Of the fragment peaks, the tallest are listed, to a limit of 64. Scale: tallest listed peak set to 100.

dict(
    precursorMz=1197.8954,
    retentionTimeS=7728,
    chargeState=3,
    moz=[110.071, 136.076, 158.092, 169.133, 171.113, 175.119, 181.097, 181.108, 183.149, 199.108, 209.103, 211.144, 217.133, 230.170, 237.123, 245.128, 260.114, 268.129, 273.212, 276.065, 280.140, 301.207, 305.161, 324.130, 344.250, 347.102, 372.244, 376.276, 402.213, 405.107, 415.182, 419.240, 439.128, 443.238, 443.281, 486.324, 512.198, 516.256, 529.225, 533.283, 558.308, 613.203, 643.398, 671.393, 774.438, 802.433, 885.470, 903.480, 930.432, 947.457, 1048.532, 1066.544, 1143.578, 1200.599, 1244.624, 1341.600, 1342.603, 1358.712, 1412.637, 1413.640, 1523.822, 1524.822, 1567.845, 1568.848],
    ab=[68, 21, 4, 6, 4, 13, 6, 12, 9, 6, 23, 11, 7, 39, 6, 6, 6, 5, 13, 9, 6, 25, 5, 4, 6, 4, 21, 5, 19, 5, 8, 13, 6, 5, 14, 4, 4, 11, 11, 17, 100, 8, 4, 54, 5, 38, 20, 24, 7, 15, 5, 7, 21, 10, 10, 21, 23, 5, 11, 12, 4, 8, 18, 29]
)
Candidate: (tmt)-AAADLMTYC(cam)DAHAC(cam)EDPLITPVPTSENPFR
Probability correct: 99%
PTMs: a TMT 6/10/11-plex tag on the N-terminus, carbamidomethylation on C9 and carbamidomethylation on C14 | Calculated mass: 3590.6683 Da | Precursor mass error: -1.1 ppm | Explained intensity: 92% | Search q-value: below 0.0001 | From protein: Guanine nucleotide-binding protein G(I)/G(S)/G(O) subunit gamma-3 (Gng3, P63216) | Position in protein: 37-66 | Precursor neutral mass: 3590.664 Da | Order not fixed by the main ion series: C9-D10, H12-D16, P17-I19, P21-V22, P23-E26, P28-F29
Peak labels: y1 = 175.119 | y3 = 419.240 | y4 = 533.283 | y8 = 947.457 | y10 = 1143.578 | y11 = 1244.624 | y14 = 1567.845 | b1 = 301.207 | b2 = 372.244 | b3 = 443.281 | b4 = 558.308 | b5 = 671.393 | b6 = 802.433 | b7 = 903.480 | b8 = 1066.544 | b10 = 1341.600 | b11 = 1412.637 | y1-NH3 = 158.092 | y2-NH3 = 305.161 | y3-NH3 = 402.213 | y4-NH3 = 516.256 | y8-NH3 = 930.432 | b7-H2O = 885.470 | b8-H2O = 1048.532 | a1 = 273.212 | a2 = 344.250 | a5 = 643.398 | a6 = 774.438 | int TP-CO = 171.113 | int TP-H2O = 181.097 | int AH-CO = 181.108 | int PL-CO = 183.149 | int TP = 199.108 | int AH = 209.103 | int PL = 211.144 | int PF-CO = 217.133 | int PF = 245.128 | int C(cam)D = 276.065 | int AHA = 280.140 | int DAH = 324.130 | int C(cam)DA = 347.102 | int C(cam)ED = 405.107 | int PTSE = 415.182 | int YC(cam)D = 439.128 | int PTSEN = 529.225 | imm(H) = 110.071 | imm(Y) = 136.076 | cleaved tag = 230.170 | b10 13C = 1342.603 | b11 13C = 1413.640 | y14 13C = 1568.848

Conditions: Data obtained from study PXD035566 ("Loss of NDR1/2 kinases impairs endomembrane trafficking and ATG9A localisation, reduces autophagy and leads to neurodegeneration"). Organism(s): Mus musculus. Conditions of this sample: strain: C57BL/6J background; material: hippocampus; time: postnatal day 20; extract: total proteome (phospho-enrichment flow-through), high-pH reversed-phase fraction; tmt mix: 5 control and 5 Ndr1/2 double knockout hippocampi; fraction: high-pH fraction 4. Peptides were produced with trypsin as the protease. Instrument and fragmentation method: Orbitrap Eclipse, HCD.